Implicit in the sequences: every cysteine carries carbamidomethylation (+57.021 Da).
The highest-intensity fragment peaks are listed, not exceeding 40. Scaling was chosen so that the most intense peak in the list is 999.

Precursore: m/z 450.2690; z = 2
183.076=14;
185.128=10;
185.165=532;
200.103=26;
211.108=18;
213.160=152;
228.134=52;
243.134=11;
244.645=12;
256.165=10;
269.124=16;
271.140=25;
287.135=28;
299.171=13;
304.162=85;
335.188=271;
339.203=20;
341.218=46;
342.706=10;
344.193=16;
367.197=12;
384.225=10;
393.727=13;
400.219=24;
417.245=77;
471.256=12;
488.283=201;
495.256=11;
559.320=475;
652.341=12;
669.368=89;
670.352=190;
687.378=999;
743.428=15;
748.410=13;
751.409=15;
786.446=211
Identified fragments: {"y6+": 687.378, "a2+": 185.165, "y5+": 559.320, "y6-H2O++": 335.188, "y7+": 786.446, "y4+": 488.283, "y6-NH3+": 670.352, "b2+": 213.160, "y6-H2O+": 669.368, "y2+": 304.162, "y3+": 417.245, "internal VQ": 228.134, "b3+": 341.218, "y2-NH3+": 287.135, "internal QA": 200.103, "internal QAA": 271.140, "y3-NH3+": 400.219, "y6++": 344.193, "internal VQA": 299.171, "y7++": 393.727, "y4-NH3+": 471.256, "y4++": 244.645, "internal LE": 243.134, "internal AL": 185.128, "internal QAAL": 384.225, "internal AAL": 256.165}
Suggested sequence: IVQAALER
Conf.: near certain, 99%
Other candidates: nothing close
Modified residues: none; Calculated mass: 898.5236 Da; Error: -0.2 ppm; Matched intensity: 96%; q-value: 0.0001; Protein: Uncharacterized protein (CTHT_0057800, G0SCM9); Protein positions: 630-637; Organism: Chaetomium thermophilum; Neutral mass: 898.523 Da

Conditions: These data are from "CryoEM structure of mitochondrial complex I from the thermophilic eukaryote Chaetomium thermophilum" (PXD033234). Biological source: Thermochaetoides thermophila. Purified complex I reduced with TCEP, alkylated with IAA, digested on S-Trap, C18 desalted; nanoLC on 50 cm C18 column, 45 min gradient, Orbitrap Fusion Lumos data-dependent HCD. Recorded for this sample: material: purified mitochondrial complex I. Enzyme: trypsin. Mass spectrometer: Orbitrap Fusion Lumos. Fragmentation method: HCD.